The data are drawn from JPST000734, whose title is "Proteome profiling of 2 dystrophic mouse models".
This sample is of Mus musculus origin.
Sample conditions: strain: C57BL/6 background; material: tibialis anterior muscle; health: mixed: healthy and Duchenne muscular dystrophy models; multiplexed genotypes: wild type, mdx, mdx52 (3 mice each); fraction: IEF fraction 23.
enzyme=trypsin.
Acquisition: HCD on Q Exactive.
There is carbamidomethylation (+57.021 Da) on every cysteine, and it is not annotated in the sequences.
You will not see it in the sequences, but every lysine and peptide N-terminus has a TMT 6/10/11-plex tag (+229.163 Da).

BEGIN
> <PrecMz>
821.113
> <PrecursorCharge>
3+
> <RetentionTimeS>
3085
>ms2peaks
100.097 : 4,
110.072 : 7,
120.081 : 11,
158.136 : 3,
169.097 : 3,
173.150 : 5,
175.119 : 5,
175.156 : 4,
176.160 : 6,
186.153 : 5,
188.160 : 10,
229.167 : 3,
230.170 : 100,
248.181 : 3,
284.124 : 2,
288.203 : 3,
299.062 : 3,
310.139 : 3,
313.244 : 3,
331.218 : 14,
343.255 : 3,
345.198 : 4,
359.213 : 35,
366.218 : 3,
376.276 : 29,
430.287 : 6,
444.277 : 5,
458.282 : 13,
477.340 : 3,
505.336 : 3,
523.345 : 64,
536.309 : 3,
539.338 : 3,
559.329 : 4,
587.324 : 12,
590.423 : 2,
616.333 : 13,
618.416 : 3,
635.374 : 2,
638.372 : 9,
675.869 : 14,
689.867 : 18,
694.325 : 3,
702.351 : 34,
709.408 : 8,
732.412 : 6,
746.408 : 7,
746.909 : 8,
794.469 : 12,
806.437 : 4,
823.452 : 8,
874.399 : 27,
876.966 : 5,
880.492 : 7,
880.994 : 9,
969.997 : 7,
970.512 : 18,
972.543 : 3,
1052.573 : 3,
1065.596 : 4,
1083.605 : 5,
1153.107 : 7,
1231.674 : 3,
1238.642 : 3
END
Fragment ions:
whole tag: 230.170
y2: 523.345
b1: 359.213
b4: 702.351
y1: 376.276
b6: 874.399
y6: 970.512
b8(2+): 689.867
a1: 331.218
b2: 458.282
b7(2+): 616.333
b3: 587.324
y9(2+): 794.469
imm(F): 120.081
y3: 638.372
y11(2+) iso1: 880.994
y5: 823.452
b9(2+) iso1: 746.909
y4: 709.408
y11(2+): 880.492
b13(2+): 969.997
b9(2+): 746.408
a2: 430.287
b11(2+): 876.966
y7: 1083.605
y7-H2O: 1065.596
a3: 559.329
y2-H2O: 505.336
int KFI: 618.416
Sequences that fit:
* EVEDGDKFIFNADFK | 0.99
Molecular formula: C105[13C]12H176N21[15N]3O33 | Intensity explained: 77% | Cleavages seen: 13 of 14 | Taxon: Mus musculus | Order not shown by the fragments: G5-D6